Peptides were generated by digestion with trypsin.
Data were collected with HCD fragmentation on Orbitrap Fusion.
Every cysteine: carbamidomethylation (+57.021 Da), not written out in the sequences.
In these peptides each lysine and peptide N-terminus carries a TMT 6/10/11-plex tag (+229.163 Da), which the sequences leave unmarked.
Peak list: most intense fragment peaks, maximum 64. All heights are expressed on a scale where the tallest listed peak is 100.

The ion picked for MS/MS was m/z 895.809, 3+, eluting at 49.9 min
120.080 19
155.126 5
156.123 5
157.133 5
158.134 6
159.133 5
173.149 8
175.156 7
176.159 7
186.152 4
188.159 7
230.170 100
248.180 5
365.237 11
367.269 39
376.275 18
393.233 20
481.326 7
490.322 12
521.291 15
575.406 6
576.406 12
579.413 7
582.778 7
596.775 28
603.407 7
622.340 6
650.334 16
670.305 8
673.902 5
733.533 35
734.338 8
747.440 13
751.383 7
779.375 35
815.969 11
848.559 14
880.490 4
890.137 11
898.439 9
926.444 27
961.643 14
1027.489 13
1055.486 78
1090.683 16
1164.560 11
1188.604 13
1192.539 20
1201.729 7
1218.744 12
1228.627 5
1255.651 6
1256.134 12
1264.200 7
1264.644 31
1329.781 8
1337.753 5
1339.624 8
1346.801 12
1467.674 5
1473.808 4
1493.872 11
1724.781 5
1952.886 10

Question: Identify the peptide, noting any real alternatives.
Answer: YQEEFEHFQQELDKK 0.99

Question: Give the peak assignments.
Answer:
| m/z | ion |
|---|---|
| 120.080 | immonium F |
| 230.170 | tag ion |
| 365.237 | a1 |
| 367.269 | y2^2+ |
| 376.275 | y1 |
| 393.233 | b1 |
| 481.326 | y4^2+ |
| 521.291 | b2 |
| 596.775 | b7^2+ |
| 622.340 | a3 |
| 650.334 | b3 |
| 670.305 | b8^2+ |
| 673.902 | y7^2+ |
| 733.533 | y2 |
| 734.338 | b9^2+ |
| 747.440 | y8^2+ |
| 751.383 | a4 |
| 779.375 | b4 |
| 815.969 | y9^2+ |
| 848.559 | y3 |
| 880.490 | y10^2+ |
| 890.137 | prec-17^3+ |
| 926.444 | b5 |
| 961.643 | y4 |
| 1027.489 | a6 |
| 1055.486 | b6 |
| 1090.683 | y5 |
| 1192.539 | b7 |
| 1218.744 | y6 |
| 1329.781 | y7-17 |
| 1339.624 | b8 |
| 1346.801 | y7 |
| 1467.674 | b9 |
| 1493.872 | y8 |
| 1724.781 | b11 |
| 1952.886 | b13 |

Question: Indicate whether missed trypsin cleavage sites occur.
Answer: Missed cleavages: 1; C-terminal to K14.

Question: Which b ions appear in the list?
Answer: b1, b2, b3, b4, b5, b6, b7, b8, b9, b11 and b13.